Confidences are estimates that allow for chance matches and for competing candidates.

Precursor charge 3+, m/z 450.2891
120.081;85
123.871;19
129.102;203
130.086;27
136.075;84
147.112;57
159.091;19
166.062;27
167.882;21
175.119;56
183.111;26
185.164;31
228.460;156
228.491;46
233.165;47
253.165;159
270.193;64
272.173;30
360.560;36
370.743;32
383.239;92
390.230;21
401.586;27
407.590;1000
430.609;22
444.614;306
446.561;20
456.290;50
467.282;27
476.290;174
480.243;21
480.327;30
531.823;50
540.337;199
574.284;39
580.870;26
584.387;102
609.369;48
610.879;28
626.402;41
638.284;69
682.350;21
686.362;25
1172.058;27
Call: LRPLERPALRK (very strong)
Elemental formula: C60H109N21O14
Calculated mass: 1347.8463 Da
Mass error: -0.6 ppm
Backbone bonds with an ion: 6 of 10
Order not fixed by the main ion series: L1-R2, P3-L4, P7-A8, L9-R10
Marked peaks:
ion	m/z
p-NH3+++	444.61
y1-H2O	129.10
y9++	540.34
b2-NH3	253.17
y5	584.39
b6++	383.24
b2	270.19
y1	147.11
b3-H2O++	175.12
y9-NH3++	531.82
b5	609.37
y9+++	360.56
y6++	370.74
b4	480.33
y1-NH3	130.09
b8++	467.28

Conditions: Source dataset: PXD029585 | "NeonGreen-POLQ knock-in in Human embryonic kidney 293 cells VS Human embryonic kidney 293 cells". Biological source: Homo sapiens. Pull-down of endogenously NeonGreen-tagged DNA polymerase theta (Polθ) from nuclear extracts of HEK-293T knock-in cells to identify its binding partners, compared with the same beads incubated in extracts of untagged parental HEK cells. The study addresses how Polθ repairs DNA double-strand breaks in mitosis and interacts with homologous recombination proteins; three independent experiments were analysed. Conditions of this sample: strain: HEK-293T; material: nuclear extract; extract: mNeonGreen-Trap immunoprecipitation. Protease for the digest: trypsin. The mass spectrometer used was Orbitrap Exploris 480, with HCD as the fragmentation method.